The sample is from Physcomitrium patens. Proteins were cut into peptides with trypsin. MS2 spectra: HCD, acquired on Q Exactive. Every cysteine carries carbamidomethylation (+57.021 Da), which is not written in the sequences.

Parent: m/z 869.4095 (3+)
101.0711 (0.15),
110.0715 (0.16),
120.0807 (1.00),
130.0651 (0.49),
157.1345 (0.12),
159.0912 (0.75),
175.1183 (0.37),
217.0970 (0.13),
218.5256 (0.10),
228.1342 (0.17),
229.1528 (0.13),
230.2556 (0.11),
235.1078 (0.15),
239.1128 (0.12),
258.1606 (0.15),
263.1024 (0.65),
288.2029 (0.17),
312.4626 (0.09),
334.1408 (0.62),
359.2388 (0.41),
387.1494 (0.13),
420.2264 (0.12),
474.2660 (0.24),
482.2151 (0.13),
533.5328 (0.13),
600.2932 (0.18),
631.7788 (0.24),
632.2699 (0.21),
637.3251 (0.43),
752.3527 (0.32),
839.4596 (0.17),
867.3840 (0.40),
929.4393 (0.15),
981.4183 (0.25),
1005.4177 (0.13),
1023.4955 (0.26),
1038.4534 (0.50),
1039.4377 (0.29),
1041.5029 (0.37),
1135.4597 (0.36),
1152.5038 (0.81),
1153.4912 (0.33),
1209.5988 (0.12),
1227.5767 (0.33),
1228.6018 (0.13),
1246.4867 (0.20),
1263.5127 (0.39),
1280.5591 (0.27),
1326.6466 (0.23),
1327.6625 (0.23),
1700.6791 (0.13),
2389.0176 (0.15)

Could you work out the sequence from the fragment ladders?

With a charge of 3+, the precursor at m/z 869.4095 amounts to 2605.207 Da as a neutral molecule.

y ladder, starting at 19.018 for water plus a proton, read from the C-terminus:
y1 175.1183: +156.1005 = R
y2 288.2029: +113.0846 = L/I
y3 359.2388: +71.0359 = A
y4 474.2660: +115.0272 = D
y5 637.3251: +163.0591 = Y
y6 752.3527: +115.0276 = D
y7 867.3840: +115.0313 = D
y8 981.4183: +114.0343 = N
y9 1038.4534: +57.0351 = G
y10 1152.5038: +114.0504 = N
y11 1280.5591: +128.0553 = Q
Between the last y ion and the whole peptide (MH+): 1325.65 = a gap, left open

Series: b; read from: N-terminus; start: a proton (1.007):
b2 263.1024: +262.0951 = maybe D + F, or M + M; order not shown
b3 334.1408: +71.0384 = A
b? 1041.5029: +707.3621 = a gap, left open
b? 1227.5767: +186.0738 = W
b? 1326.6466: +99.0699 = V

Sequence with mass gaps: [gap 262.0951]A[gap 707.3621]WVQNGNDDYDALR. Each L may be isoleucine.

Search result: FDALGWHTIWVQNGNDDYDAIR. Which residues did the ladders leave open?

The gap of 262.0951 is FD, calculated 262.095.
The gap of 707.3621 is LGWHTI, calculated 707.375.
Total: 2605.199 Da calculated, 2605.207 Da from the precursor.

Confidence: near certain, 99%
Peak identities:
| m/z | ion |
|---|---|
| 101.0711 | imm. Q |
| 110.0715 | imm. H |
| 120.0807 | imm. F |
| 159.0912 | imm. W |
| 175.1183 | y1 |
| 228.1342 | int(VQ) |
| 235.1078 | a2 |
| 239.1128 | int(HT) |
| 263.1024 | b2 |
| 288.2029 | y2 |
| 334.1408 | b3 |
| 359.2388 | y3 |
| 474.2660 | y4 |
| 482.2151 | y8-H2O++ |
| 631.7788 | y11-H2O++ |
| 632.2699 | y11-NH3++ |
| 637.3251 | y5 |
| 752.3527 | y6 |
| 867.3840 | y7 |
| 981.4183 | y8 |
| 1023.4955 | b9-H2O |
| 1038.4534 | y9 |
| 1041.5029 | b9 |
| 1135.4597 | y10-NH3 |
| 1152.5038 | y10 |
| 1209.5988 | b10-H2O |
| 1227.5767 | b10 |
| 1263.5127 | y11-NH3 |
| 1280.5591 | y11 |
| 1326.6466 | b11 |